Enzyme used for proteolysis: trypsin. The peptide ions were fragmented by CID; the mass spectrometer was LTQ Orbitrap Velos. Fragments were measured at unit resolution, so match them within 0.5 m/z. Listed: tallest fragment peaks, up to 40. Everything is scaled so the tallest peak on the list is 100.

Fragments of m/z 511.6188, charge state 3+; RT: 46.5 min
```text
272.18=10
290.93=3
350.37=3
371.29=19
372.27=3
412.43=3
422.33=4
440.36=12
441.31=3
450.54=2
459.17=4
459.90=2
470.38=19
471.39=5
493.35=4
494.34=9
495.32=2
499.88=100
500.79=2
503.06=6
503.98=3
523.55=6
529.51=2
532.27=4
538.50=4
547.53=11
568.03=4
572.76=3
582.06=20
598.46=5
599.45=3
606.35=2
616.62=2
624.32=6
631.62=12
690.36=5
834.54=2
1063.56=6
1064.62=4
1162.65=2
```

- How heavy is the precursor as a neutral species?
  Computed: 1531.835 Da. Method: (m/z − 1.00728) × 3.

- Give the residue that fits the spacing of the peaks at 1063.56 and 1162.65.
  The peaks are 99.09 apart, matching valine (V) with residue mass 99.07.

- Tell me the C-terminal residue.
  Arginine, written R.

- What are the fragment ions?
  y2 (272.18) | y3 (371.29) | y4 (470.38) | y5 (598.46) | y6++ (350.37) | y10++ (547.53) | b5 (440.36) | b7 (690.36) | b9 (834.54) | b11 (1063.56) | b11++ (532.27) | b12 (1162.65) | b12++ (582.06) | b13++ (631.62) | y3 M+1 (372.27) | b5 M+1 (441.31) | y4 M+1 (471.39) | b11 M+1 (1064.62)

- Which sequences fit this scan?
  LGLGVSYGSTQVVPR, confident

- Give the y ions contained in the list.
  y2, y3, y4, y5, y6 and y10.

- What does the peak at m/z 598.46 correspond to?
  The peak at m/z 598.46 is the ion y5, which here means the last 5 residues (QVVPR), charge 1+.

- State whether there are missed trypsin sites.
  No missed cleavages.